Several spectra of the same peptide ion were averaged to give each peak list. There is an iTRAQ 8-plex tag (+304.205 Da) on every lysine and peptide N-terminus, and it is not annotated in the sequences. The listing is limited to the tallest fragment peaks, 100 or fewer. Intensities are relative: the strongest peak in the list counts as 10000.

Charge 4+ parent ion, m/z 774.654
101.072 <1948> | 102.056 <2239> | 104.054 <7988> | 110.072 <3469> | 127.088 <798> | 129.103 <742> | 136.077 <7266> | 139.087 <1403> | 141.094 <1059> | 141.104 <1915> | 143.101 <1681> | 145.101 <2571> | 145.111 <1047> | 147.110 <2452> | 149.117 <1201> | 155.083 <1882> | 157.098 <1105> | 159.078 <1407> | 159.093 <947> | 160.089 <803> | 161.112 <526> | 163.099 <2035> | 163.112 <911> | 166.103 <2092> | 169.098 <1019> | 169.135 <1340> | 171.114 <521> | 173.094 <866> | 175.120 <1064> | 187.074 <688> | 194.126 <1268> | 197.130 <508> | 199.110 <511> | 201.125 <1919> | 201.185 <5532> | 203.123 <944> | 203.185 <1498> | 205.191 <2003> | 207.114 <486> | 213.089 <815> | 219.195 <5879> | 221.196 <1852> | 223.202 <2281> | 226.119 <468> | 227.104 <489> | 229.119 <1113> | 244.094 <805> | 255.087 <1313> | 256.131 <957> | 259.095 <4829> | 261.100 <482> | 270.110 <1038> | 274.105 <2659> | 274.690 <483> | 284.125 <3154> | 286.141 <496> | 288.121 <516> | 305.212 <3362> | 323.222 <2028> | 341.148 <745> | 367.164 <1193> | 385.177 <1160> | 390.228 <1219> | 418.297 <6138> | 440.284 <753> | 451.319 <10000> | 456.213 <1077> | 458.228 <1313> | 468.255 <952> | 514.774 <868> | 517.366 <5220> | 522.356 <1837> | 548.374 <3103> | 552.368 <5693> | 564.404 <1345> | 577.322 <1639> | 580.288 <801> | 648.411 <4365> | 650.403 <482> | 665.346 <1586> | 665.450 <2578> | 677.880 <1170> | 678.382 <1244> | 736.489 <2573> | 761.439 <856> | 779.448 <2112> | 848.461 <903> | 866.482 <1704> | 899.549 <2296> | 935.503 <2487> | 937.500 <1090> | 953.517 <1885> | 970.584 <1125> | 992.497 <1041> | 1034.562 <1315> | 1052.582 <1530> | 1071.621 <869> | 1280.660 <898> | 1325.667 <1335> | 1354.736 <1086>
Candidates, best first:
1. IVMMSSVTGDMVADPGETAYALTK (0.99)
Modified residues: only the fixed ones; Molecular formula: C120[13C]14H223N31[15N]2O43S3; Bond coverage: 16 of 23; Order not fixed by the main ion series: T8-D10, M11-D14, P15-E17
Ions assigned: y(1)+ at 451.319; y(2)+ at 552.368; y(3)+ at 665.450; y(4)+ at 736.489; y(5)+ at 899.549; y(6)+ at 970.584; y(7)+ at 1071.621; y(10)+ at 1354.736; y(10)++ at 677.880; b(1)+ at 418.297; b(2)+ at 517.366; b(3)+ at 648.411; b(4)+ at 779.448; b(5)+ at 866.482; b(6)+ at 953.517; b(7)+ at 1052.582; b(10)+ at 1325.667; b(4)-H2O+ at 761.439; b(5)-H2O+ at 848.461; b(6)-H2O+ at 935.503; b(7)-H2O+ at 1034.562; DPG internal at 270.110; TGD internal at 274.105; ADP internal at 284.125; VAD internal at 286.141; GET internal at 288.121; ADPG internal at 341.148; PGET internal at 385.177; PGETA internal at 456.213; imm(E) at 102.056; imm(M) at 104.054; imm(Y) at 136.077; whole tag at 305.212; y(10)++ isotope at 678.382

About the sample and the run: Derived from Escherichia coli. Tandem mass spectra were obtained by HCD.